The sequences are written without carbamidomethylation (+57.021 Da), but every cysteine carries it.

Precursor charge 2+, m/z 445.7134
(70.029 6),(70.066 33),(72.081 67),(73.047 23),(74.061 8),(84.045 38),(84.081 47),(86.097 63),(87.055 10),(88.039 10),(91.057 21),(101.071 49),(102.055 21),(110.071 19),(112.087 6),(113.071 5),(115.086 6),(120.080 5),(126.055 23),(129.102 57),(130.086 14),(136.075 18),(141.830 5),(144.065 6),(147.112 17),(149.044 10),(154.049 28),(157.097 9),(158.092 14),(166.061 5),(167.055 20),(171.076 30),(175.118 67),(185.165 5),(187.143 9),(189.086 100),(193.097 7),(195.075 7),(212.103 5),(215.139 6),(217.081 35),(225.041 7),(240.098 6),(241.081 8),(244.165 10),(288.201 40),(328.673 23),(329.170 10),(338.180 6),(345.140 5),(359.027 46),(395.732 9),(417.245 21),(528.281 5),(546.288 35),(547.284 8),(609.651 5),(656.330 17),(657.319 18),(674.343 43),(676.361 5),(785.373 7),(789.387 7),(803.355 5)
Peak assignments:
y(1) +R: 175.12
y(2) +L: 288.20
y(3) +E: 417.25
y(4) +E: 546.29
y(5) +Q: 674.34
b(2) +SE: 217.08
b(3) +Q: 345.14
y(1)-NH3: 158.09
y(4)-H2O: 528.28
y(5)-H2O: 656.33
y(5)-NH3: 657.32
y(5)-H2O²⁺: 328.67
y(6)-H2O: 785.37
a(2): 189.09
imm. E-H2O: 84.05
imm. L/I: 86.10
imm. Q: 101.07
imm. E: 102.06
imm. R-NH3: 112.09
Potential peptides:
1. SEQEELR: 99%
Elemental formula: C35H59N11O16
Share of listed intensity explained: 48%
Bonds covered: 5 of 6
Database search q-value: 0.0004
Protein match: Protein KRI1 homolog (KRI1, Q8N9T8)
Location: 562-568
Precursor neutral mass: 889.412 Da

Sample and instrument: The sample derives from Homo sapiens. The protease here was trypsin. MS instrument: Q Exactive HF | fragmentation: HCD.